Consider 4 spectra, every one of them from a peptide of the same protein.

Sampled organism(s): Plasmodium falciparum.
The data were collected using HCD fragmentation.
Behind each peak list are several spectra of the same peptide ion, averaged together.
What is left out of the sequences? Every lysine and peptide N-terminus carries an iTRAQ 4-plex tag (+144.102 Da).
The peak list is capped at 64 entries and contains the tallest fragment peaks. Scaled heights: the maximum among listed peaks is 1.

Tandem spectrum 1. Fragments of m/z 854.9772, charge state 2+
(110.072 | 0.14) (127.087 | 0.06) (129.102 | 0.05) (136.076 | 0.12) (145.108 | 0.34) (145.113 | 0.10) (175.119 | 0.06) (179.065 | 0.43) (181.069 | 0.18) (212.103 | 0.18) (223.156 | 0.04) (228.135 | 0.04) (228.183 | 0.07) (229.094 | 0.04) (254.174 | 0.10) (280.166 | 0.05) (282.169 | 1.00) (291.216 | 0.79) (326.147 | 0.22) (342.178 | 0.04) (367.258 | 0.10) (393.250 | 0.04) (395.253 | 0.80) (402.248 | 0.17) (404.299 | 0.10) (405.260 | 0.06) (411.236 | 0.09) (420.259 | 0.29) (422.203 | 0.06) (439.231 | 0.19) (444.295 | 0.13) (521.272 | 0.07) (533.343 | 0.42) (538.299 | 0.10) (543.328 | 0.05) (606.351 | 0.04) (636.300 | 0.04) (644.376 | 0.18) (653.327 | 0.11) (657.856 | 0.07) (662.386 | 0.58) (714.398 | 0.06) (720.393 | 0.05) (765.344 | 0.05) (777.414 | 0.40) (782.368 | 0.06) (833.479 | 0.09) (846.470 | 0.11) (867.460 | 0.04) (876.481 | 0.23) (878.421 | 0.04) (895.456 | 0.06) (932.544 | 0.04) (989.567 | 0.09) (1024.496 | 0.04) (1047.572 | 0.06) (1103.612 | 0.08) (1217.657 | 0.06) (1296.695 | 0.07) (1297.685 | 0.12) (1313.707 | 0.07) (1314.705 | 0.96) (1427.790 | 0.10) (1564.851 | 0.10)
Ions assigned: 291.216 is y1 +K, 420.259 is y2 +E, 533.343 is y3 +L, 662.386 is y4 +E, 777.414 is y5 +D, 876.481 is y6 +V, 989.567 is y7 +L, 1103.612 is y8 +N, 1217.657 is y9 +N, 1314.705 is y10 +P, 657.856 is y10++, 1427.790 is y11 +I, 714.398 is y11++, 282.169 is b1 +H, 395.253 is b2 +I, 606.351 is b4 +PN, 720.393 is b5 +N, 833.479 is b6 +L, 932.544 is b7 +V, 1047.572 is b8 +D, 402.248 is y2-H2O, 644.376 is y4-H2O, 1296.695 is y10-H2O, 1297.685 is y10-NH3, 254.174 is a1, 367.258 is a2, 846.470 is p-NH3++, 212.103 is internal PN, 228.135 is internal NL, 229.094 is internal NN, 326.147 is internal PNN, 342.178 is internal NNL, 439.231 is internal IPNN, 538.299 is internal PNNLV, 653.327 is internal PNNLVD, 110.072 is imm(H), 145.108 is cleaved tag
Top candidate: HIPNNLVDELEK
Assignment confidence: very strong, 99%
Alternative assignments: nothing close

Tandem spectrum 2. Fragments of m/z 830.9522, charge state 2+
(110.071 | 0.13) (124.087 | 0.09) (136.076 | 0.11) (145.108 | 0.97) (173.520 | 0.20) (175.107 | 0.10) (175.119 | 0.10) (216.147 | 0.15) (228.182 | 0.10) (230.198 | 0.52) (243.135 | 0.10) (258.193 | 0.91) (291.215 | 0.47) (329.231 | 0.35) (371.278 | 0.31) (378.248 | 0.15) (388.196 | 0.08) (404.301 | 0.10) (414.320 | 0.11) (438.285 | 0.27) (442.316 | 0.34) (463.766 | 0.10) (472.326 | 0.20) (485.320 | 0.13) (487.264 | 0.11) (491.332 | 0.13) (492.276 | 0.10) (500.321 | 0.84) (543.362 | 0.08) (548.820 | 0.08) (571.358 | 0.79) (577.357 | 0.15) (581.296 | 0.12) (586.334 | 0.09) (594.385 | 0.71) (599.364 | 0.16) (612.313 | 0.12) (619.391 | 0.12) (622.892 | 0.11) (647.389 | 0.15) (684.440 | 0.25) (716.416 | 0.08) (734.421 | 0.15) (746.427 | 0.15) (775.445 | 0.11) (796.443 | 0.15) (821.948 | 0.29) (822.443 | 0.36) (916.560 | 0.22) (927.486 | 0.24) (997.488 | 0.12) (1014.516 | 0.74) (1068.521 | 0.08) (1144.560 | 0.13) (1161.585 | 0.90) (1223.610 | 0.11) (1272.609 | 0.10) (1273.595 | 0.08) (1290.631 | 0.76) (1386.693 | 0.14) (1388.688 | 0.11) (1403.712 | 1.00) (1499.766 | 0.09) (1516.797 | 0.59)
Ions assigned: 291.215 is y1 +K, 438.285 is y2 +F, 594.385 is y3 +R, 796.443 is y5 +SD, 927.486 is y6 +M, 1014.516 is y7 +S, 1161.585 is y8 +F, 581.296 is y8++, 1290.631 is y9 +E, 1403.712 is y10 +L, 258.193 is b1 +I, 371.278 is b2 +L, 500.321 is b3 +E, 647.389 is b4 +F, 734.421 is b5 +S, 612.313 is b9++, 577.357 is y3-NH3, 997.488 is y7-NH3, 1144.560 is y8-NH3, 1272.609 is y9-H2O, 1273.595 is y9-NH3, 1386.693 is y10-NH3, 716.416 is b5-H2O, 230.198 is a1, 472.326 is a3, 619.391 is a4, 821.948 is p-H2O++, 822.443 is p-NH3++, 243.135 is internal LE, 145.108 is cleaved tag
Top candidate: ILEFSMSDRFK
Assignment confidence: very strong, 99%
Alternative assignments: nothing close

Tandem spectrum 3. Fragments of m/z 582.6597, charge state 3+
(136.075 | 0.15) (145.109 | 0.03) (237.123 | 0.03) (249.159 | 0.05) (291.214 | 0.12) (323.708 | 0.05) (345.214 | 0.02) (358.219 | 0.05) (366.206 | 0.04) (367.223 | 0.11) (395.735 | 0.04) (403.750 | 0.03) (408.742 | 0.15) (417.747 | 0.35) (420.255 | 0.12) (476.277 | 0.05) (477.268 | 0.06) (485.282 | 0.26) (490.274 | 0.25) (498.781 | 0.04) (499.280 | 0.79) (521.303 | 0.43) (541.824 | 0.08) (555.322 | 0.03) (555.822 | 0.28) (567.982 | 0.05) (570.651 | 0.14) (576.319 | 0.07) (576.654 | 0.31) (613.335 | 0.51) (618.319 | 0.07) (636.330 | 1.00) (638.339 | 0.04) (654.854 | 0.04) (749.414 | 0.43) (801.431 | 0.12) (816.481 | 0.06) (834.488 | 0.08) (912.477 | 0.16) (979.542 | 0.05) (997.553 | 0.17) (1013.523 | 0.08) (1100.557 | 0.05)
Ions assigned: 291.214 is y1 +K, 420.255 is y2 +E, 521.303 is y3 +T, 636.330 is y4 +D, 749.414 is y5 +I, 912.477 is y6 +Y, 1013.523 is y7 +T, 1100.557 is y8 +S, 323.708 is b3++ +KQT, 367.223 is b4++ +S, 834.488 is b5 +T, 417.747 is b5++, 997.553 is b6 +Y, 499.280 is b6++, 555.822 is b7++ +I, 613.335 is b8++ +D, 618.319 is y4-H2O, 366.206 is y5-H2O++, 358.219 is b4-H2O++, 816.481 is b5-H2O, 408.742 is b5-H2O++, 979.542 is b6-H2O, 490.274 is b6-H2O++, 654.854 is b9-H2O++, 576.654 is p-H2O+++, 136.075 is imm(Y), 145.109 is cleaved tag
Top candidate: KQTSTYIDTEK
Assignment confidence: very strong, 99%
Alternative assignments: nothing close

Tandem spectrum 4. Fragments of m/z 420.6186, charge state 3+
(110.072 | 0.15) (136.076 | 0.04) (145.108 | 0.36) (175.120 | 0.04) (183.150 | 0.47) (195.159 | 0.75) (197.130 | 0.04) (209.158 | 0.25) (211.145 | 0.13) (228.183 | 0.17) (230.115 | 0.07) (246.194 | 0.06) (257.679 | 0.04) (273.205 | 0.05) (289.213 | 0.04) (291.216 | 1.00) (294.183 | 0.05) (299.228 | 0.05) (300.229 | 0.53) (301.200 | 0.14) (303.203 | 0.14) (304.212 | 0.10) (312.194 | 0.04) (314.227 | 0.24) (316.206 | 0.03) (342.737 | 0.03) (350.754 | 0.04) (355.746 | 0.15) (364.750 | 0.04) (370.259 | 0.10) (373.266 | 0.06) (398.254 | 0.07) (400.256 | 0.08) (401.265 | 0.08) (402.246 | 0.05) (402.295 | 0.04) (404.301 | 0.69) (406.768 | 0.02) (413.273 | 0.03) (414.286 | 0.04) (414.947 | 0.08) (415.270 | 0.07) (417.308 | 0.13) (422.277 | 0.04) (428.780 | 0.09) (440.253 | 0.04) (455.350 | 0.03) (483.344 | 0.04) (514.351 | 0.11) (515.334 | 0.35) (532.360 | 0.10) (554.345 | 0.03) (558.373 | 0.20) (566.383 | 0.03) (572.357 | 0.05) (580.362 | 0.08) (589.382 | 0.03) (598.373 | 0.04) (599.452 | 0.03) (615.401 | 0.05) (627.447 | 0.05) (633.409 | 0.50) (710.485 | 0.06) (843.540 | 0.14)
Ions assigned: 291.216 is y1 +K, 404.301 is y2 +L, 532.360 is y3 +Q, 633.409 is y4 +T, 843.540 is y6 +PI, 422.277 is y6++, 417.308 is b1 +K, 209.158 is b1++, 627.447 is b3 +PI, 314.227 is b3++, 364.750 is b4++ +T, 428.780 is b5++ +Q, 273.205 is y1-H2O, 514.351 is y3-H2O, 515.334 is y3-NH3, 615.401 is y4-H2O, 413.273 is y6-H2O++, 710.485 is b4-H2O, 355.746 is b4-H2O++, 599.452 is a3, 414.947 is p-NH3+++, 183.150 is internal PI-CO, 211.145 is internal PI, 230.115 is internal TQ, 294.183 is internal PIT-H2O, 312.194 is internal PIT, 440.253 is internal PITQ, 145.108 is cleaved tag
Top candidate: KPITQLK
Assignment confidence: very strong, 99%
Alternative assignments: nothing close

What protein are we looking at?
Cytoadherence-linked asexual protein 3.1 (CLAG3.1, O77310).

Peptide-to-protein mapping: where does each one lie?
ILEFSMSDRFK (317-327), HIPNNLVDELEK (661-672), KPITQLK (1027-1033), KQTSTYIDTEK (1379-1389).

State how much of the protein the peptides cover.
41 of its 1417 residues (3%).